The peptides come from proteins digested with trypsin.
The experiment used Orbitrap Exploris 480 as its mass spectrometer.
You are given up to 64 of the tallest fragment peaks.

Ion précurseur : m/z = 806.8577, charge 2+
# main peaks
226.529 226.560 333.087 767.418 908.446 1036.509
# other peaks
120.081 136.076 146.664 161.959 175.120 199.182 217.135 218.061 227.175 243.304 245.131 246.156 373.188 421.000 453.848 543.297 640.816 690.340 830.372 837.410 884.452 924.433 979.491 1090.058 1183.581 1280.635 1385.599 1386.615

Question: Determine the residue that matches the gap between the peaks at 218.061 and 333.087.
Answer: It works out to 115.026, which fits aspartate (D) (residue mass 115.027).

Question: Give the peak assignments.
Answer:
F immonium: 120.081
y1+: 175.120
int PF-CO: 217.135
b2+: 218.061
int PF: 245.131
y2+: 246.156
b3+: 333.087
int PFGA: 373.188
y12++: 640.816
y6+: 690.340
y7+: 837.410
y8+: 908.446
y9+: 979.491
y10+: 1036.509
y11+: 1183.581
y12+: 1280.635

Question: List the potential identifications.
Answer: C[Carbamidomethyl]GDPFGAAFSLDEAR
Confidence: 0.99

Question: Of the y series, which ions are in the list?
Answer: y1, y2, y6, y7, y8, y9, y10, y11 and y12.

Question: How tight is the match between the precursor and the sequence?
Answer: We calculate m/z 806.8567, so the error is +1.3 ppm.

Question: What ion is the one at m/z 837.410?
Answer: You are looking at y7+ at m/z 837.410, which corresponds to the last 7 residues (FSLDEAR), charge 1+.

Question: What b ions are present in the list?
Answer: b2 and b3.